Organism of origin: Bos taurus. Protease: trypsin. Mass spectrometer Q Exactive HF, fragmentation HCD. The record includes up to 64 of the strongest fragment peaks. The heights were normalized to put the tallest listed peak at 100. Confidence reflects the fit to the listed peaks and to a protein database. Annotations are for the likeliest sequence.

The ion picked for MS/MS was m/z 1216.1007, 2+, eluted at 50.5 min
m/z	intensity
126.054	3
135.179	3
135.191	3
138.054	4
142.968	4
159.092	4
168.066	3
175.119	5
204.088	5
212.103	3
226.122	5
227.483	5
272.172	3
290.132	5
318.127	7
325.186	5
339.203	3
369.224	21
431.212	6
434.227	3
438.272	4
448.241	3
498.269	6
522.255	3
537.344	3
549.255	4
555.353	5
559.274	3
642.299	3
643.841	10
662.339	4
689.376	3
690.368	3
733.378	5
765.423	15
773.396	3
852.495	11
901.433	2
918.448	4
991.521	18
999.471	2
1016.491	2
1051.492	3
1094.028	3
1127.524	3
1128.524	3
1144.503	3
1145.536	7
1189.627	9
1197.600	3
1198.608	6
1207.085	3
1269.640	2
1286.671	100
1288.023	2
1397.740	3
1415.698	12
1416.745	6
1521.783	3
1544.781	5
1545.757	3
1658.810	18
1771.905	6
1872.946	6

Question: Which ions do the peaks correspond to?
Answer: y1 = 175.119; y2 = 272.172; y3 = 369.224; y4 = 498.269; y7 = 765.423; y9 = 991.521; y11 = 1189.627; y12 = 1286.671; y12++ = 643.841; y13 = 1415.698; y14 = 1544.781; y15 = 1658.810; y16 = 1771.905; y17 = 1872.946; b2 = 318.127; b3 = 431.212; b4 = 559.274; b6 = 773.396; b8 = 1016.491; b9 = 1145.536; y12-NH3 = 1269.640; b5-H2O = 642.299; b8-NH3 = 999.471; b9-H2O = 1127.524; b9-NH3 = 1128.524; a2 = 290.132; precursor-H2O++ = 1207.085; int. PPTPE = 522.255; immonium W = 159.092

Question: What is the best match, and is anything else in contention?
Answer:
  WMLQTLNEEPPTPEPAVEPPR (99%)